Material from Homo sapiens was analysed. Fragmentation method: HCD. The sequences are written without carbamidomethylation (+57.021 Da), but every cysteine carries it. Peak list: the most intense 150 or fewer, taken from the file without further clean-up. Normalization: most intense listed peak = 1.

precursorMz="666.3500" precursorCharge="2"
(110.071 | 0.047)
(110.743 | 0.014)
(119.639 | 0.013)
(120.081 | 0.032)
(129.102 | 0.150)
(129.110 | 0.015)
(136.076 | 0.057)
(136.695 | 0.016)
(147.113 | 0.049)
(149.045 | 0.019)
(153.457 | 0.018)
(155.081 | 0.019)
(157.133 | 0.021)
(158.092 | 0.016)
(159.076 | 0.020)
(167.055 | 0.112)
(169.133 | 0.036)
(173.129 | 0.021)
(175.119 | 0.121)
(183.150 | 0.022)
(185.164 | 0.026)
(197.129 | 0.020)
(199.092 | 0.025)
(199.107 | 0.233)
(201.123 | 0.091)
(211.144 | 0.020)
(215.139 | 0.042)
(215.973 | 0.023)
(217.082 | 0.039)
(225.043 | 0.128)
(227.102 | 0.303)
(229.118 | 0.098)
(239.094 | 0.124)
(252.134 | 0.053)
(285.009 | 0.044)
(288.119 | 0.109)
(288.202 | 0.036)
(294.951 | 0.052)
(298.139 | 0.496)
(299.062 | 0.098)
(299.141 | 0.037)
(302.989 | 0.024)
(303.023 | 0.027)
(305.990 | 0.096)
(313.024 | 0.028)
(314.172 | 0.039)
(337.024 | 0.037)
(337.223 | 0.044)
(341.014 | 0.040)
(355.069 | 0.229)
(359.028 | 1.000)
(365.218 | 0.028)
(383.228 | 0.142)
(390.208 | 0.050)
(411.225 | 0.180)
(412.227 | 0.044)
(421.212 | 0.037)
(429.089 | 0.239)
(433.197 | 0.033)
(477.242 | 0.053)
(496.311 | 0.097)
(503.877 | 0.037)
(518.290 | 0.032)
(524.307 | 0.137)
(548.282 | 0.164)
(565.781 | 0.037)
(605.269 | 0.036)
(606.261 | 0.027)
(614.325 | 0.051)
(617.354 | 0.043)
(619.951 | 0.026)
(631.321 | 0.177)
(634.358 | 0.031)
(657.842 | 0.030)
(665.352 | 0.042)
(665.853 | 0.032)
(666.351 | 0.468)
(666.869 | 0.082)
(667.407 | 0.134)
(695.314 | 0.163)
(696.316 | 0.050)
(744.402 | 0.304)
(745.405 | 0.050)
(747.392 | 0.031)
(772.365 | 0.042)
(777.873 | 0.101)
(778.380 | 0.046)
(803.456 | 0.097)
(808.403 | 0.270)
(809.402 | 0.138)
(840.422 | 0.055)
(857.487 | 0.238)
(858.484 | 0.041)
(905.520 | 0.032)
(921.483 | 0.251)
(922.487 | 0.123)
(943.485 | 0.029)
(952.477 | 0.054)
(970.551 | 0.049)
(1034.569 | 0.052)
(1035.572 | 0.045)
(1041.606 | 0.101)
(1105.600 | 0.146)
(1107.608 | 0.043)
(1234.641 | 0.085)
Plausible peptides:
#1 PEALLLM(+15.99)ASSQR - strong
Formula: C56H98N16O19S
Bond coverage: 10 of 11
Organism: Homo sapiens
Order taken from the database: S10-Q11
Annotated peaks: y1-NH3 at 158.092, y1 at 175.119, a2 at 199.107, b2 at 227.102, b3 at 298.139, b3+i at 299.141, internal-EAL at 314.172, a4 at 383.228, y3 at 390.208, b4 at 411.225, b4+i at 412.227, y4 at 477.242, a5 at 496.311, b5 at 524.307, y5 at 548.282, prec-CH4SO^2 at 634.358, prec-NH3^2 at 657.842, prec^2 at 666.351, y6 at 695.314, y6+i at 696.316, y7-CH4SO at 744.402, y7-CH4SO+i at 745.405, y7 at 808.403, y7+i at 809.402, y8-CH4SO at 857.487, y8-CH4SO+i at 858.484, y8 at 921.483, y8+i at 922.487, y9 at 1034.569, y9+i at 1035.572, y10-CH4SO at 1041.606, y10 at 1105.600, y11 at 1234.641